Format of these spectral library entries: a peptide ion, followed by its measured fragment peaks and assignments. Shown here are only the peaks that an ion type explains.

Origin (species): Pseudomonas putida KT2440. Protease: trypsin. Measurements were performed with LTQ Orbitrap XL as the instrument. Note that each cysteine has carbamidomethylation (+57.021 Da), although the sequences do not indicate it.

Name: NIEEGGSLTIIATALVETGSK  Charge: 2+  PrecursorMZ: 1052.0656
  200.139,84.5 a2
  228.134,75.0 b2
  357.177,29.6 b3
  521.259,21.4 y5
  620.326,8.7 y6
  804.446,8.1 y8
  887.485,69.0 y9-H2O
  905.487,31.3 y9
  976.537,67.5 y10
  1071.609,18.9 y11-H2O
  1089.616,100.0 y11
  1202.692,19.0 y12
  1303.736,87.4 y13
  1416.837,31.6 y14
  1617.904,34.6 y17
  1746.916,18.3 y18
  1876.004,7.7 y19
Estimated probability: 99%

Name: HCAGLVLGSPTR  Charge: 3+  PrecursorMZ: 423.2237
  110.071,25.4 imm. H
  175.118,21.6 y1
  221.624,3.2 y4-H2O^2
  298.095,12.8 b2
  356.193,3.3 y3-NH3
  373.219,13.7 y3
  426.154,19.0 b4
  460.254,12.5 y4
  499.264,7.3 y5-H2O
  511.241,12.9 a5
  517.273,100.0 y5
  539.240,64.5 b5
  610.314,7.0 a6
  630.355,48.1 y6
  638.305,52.8 b6
Estimated probability: 99%